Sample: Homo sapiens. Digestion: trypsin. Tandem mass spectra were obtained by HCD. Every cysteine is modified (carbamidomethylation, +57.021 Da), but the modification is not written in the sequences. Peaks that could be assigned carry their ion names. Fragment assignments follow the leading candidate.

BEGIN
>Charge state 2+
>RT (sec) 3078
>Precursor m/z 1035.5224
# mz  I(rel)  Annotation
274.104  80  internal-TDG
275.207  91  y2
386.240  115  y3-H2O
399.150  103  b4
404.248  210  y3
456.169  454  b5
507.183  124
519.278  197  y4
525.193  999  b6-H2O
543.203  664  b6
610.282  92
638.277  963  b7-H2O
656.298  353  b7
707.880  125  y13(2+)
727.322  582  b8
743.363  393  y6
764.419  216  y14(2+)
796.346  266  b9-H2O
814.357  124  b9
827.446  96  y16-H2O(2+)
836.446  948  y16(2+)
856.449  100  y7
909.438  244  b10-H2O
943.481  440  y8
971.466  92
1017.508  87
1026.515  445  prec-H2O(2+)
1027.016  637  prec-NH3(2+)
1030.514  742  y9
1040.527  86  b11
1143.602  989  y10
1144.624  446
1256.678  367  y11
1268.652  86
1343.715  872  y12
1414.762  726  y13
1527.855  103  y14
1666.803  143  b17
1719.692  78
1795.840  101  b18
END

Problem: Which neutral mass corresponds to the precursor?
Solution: Evaluating 2 × (m/z − 1.00728) gives 2069.030 Da.

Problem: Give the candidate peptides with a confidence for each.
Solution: [-17.0265]-QATDGSLASILSSLSHDEKK (99%)

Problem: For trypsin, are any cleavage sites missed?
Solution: 1 missed: after K19.

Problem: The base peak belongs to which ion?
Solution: Peak at m/z 525.193, assigned b6-H2O: the first 6 residues (QATDGS), charge 1+ after loss of water.

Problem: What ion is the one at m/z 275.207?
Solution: At m/z 275.207 the ion is y2, which denotes the last 2 residues (KK), charge 1+.

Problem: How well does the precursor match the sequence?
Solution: With a calculated m/z of 1035.5211, the error comes to +1.2 ppm.